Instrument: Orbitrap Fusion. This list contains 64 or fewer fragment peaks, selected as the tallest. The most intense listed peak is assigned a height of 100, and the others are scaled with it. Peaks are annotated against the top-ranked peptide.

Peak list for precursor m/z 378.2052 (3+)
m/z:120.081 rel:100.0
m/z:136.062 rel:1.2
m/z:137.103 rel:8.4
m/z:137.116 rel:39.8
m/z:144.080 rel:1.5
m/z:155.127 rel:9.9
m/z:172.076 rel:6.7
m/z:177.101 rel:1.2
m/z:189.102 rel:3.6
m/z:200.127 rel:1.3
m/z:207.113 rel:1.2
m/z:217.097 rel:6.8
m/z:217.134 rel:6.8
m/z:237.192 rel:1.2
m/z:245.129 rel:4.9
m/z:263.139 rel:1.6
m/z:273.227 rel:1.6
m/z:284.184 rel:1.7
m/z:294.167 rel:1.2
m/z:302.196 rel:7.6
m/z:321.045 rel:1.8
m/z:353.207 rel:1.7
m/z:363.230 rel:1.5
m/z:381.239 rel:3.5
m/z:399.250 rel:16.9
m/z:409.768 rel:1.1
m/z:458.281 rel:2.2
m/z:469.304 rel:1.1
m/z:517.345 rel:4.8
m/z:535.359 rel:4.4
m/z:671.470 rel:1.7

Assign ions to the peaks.
y1 +K[+8.0142] 155.13
y2 +F 302.20
y3 +P 399.25
y3++ 200.13
y4 +K[+8.0142] 535.36
y5 +K[+8.0142] 671.47
y6++ +F 409.77
y1-H2O 137.12
y2-H2O 284.18
y3-H2O 381.24
y4-H2O 517.35
b2-H3PO4 217.10
internal PF-CO 217.13
internal PF 245.13
internal K[+8.0142]K[+8.0142] 273.23
F immonium 120.08

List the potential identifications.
{"FS[+79.9663]FK[+8.0142]K[+8.0142]PFK[+8.0142]": "99%"}